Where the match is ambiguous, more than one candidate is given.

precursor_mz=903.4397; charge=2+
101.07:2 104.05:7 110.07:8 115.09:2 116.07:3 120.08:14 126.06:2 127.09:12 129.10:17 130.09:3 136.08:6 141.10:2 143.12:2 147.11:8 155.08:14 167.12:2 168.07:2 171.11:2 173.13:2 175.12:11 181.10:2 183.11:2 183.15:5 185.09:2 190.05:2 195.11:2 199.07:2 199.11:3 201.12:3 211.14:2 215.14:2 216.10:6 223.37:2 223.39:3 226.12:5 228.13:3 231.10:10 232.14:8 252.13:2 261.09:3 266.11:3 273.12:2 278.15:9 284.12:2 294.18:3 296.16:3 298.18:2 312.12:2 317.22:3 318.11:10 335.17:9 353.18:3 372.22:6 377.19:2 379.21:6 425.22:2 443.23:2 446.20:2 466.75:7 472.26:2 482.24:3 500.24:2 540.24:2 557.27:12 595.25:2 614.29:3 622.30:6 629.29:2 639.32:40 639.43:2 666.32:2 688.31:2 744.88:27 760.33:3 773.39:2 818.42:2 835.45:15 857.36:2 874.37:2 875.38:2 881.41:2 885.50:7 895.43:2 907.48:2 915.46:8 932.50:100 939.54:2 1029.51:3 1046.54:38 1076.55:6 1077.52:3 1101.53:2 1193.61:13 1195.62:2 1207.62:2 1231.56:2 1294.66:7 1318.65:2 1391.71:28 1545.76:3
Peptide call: MEGPPTFNPPVPYFGR (very high)
Modified residues: none
Elemental formula: C85H120N20O22S
Matched intensity: 71%
Order taken from the database: M1-E2, P10-V11, P12-Y13
Identified fragments: 104.05 immonium M, 120.08 immonium F, 127.09 int(GP-CO), 136.08 immonium Y, 155.08 int(GP), 167.12 int(PP-CO), 171.11 int(PT-CO), 175.12 y1, 181.10 int(PT-H2O), 195.11 int(PP), 199.11 int(PT), 232.14 y2, 252.13 int(GPP), 261.09 b2, 266.11 int(EGP-H2O), 278.15 int(PPT-H2O), 284.12 int(EGP), 294.18 int(PPV), 296.16 int(PPT), 318.11 b3, 353.18 int(GPPT), 379.21 y3, 443.23 int(PPTF), 466.75 y8^2, 557.27 int(PPTFN), 595.25 b6-H2O, 622.30 y5-NH3, 639.32 y5, 744.88 y13^2, 760.33 b7, 773.39 y14^2, 818.42 y7-NH3, 835.45 y7, 874.37 b8, 915.46 y8-NH3, 932.50 y8, 1029.51 y9-NH3, 1046.54 y9, 1193.61 y10, 1294.66 y11, 1391.71 y12, 1545.76 y14

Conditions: Material from Homo sapiens was analysed. Recorded for this sample: material: liver tissue; method: LC-MS/MS, Q Exactive HF. Fragmentation used: HCD.